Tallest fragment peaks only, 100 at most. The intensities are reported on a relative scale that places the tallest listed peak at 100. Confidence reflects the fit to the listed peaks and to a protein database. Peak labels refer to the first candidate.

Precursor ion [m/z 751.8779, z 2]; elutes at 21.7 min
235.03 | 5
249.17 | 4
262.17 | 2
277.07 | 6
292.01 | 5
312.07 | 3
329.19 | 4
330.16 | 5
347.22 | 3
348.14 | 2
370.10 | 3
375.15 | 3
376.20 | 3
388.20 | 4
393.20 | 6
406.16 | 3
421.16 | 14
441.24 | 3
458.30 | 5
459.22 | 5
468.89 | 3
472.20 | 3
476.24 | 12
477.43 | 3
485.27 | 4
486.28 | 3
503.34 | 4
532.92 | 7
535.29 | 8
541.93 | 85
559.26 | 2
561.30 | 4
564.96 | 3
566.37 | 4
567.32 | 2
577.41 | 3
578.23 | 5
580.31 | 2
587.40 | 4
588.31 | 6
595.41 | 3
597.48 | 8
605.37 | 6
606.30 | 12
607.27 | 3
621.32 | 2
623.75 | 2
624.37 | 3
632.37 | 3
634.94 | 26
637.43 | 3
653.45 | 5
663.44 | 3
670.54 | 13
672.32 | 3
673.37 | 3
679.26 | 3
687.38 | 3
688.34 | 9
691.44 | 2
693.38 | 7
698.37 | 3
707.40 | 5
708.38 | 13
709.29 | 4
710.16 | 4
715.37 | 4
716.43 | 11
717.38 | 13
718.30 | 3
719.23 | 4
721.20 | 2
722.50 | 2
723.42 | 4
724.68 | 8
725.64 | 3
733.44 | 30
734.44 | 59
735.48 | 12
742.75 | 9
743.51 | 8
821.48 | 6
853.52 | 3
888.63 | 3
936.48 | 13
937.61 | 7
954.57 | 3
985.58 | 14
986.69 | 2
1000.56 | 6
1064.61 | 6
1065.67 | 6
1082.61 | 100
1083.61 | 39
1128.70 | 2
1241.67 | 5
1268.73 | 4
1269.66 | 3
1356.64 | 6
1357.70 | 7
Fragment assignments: {"262.17": "y2", "375.15": "y3", "503.34": "y4", "632.37": "y5", "888.63": "y7", "985.58": "y8", "1082.61": "y9", "541.93": "y9²⁺", "606.30": "y10²⁺", "1268.73": "y11", "634.94": "y11²⁺", "670.54": "y12²⁺", "235.03": "b2", "292.01": "b3", "421.16": "b4", "1000.56": "b9", "1128.70": "b10", "1241.67": "b11", "1356.64": "b12", "485.27": "y4-H2O", "1064.61": "y9-H2O", "853.52": "b8-H2O", "393.20": "a4", "742.75": "prec-H2O²⁺", "986.69": "y8+i", "1083.61": "y9+i", "1269.66": "y11+i", "1357.70": "b12+i"}
Peptide: YAGEPPKQEQLDK
How sure: firm
Close rivals: none
Chemical formula: C66H103N17O23
Calculated mass: 1501.7413 Da
Error: -0.0 ppm
Intensity explained: 48%
Cleavages seen: 11 of 12
Source protein: ATP synthase subunit alpha (atpA, A0A1M6DXS7)
Protein's organism: Butyrivibrio fibrisolvens

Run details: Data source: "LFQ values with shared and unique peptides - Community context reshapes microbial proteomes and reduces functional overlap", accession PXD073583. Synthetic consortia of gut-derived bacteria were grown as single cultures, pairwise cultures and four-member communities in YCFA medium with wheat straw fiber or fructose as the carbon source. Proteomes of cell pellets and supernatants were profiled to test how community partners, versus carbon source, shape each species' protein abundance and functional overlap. Proteolysis: trypsin. The technique used to fragment the peptides was CID. Fragment tolerance: 0.5 m/z.